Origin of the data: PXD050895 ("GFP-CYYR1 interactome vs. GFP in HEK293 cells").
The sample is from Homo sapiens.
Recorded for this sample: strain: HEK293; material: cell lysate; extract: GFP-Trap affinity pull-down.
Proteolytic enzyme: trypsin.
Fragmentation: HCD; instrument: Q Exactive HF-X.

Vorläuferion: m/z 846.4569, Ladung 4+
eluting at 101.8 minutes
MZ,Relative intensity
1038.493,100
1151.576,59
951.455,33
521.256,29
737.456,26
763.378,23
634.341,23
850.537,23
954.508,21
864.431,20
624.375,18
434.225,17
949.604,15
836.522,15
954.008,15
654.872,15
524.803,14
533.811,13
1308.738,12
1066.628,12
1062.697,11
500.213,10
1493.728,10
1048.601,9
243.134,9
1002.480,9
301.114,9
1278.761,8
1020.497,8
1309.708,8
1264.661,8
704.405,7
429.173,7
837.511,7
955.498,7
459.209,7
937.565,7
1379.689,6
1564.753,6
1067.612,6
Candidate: IVPAKDLVLLSEIEVAQANDIISSTEISSAEK
Reliability: confident
Formula: C148H252N36O53
Theoretical neutral mass: 3381.8130 Da
Mass error: -4.3 ppm
Backbone bonds with an ion: 18 of 31
Matched peaks: y10 at 1038.493, y11 at 1151.576, y9 at 951.455, y5 at 521.256, b7 at 737.456, y7 at 763.378, y6 at 634.341, y8 at 864.431, b6 at 624.375, y4 at 434.225, b9 at 949.604, b8 at 836.522, b10 at 1062.697, y14 at 1493.728, EI internal at 243.134, AND internal at 301.114, b12 at 1278.761, y12 at 1264.661, QAND internal at 429.173, SEIE internal at 459.209, y13 at 1379.689, y15 at 1564.753